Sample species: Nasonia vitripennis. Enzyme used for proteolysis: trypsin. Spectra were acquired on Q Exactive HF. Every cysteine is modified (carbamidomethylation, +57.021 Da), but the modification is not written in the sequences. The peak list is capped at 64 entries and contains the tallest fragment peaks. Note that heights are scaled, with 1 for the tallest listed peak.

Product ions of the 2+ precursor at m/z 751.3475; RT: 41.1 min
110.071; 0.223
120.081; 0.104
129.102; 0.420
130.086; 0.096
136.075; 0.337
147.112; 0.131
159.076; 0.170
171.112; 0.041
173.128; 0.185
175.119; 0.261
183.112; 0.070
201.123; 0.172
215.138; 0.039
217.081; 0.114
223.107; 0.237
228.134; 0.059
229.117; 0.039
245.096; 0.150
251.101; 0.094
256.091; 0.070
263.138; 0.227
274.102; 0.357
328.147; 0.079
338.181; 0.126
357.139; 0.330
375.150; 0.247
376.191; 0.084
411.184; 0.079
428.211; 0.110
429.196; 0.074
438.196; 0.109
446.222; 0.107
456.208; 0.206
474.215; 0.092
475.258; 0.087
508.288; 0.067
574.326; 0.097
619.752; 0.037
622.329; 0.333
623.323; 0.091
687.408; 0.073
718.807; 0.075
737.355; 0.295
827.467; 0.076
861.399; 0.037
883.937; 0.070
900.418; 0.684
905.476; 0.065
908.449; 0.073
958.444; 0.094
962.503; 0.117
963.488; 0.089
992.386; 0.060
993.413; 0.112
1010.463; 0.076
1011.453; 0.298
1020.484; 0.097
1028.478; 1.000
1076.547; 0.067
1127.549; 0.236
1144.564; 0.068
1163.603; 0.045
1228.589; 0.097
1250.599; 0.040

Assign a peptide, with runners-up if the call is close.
{"TGDTVQYDNGIYR": 0.99}

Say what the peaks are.
136.075 Y immonium
159.076 b2
171.112 GI internal
173.128 TV-CO internal
175.119 y1
183.112 TV-H2O internal
201.123 TV internal
217.081 DT internal
228.134 VQ internal
256.091 b3-H2O
274.102 b3
338.181 y2
357.139 b4-H2O
375.150 b4
446.222 a5
456.208 b5-H2O
474.215 b5
508.288 y4
622.329 y5
737.355 y6
900.418 y7
1010.463 y8-H2O
1011.453 y8-NH3
1028.478 y8
1127.549 y9
1228.589 y10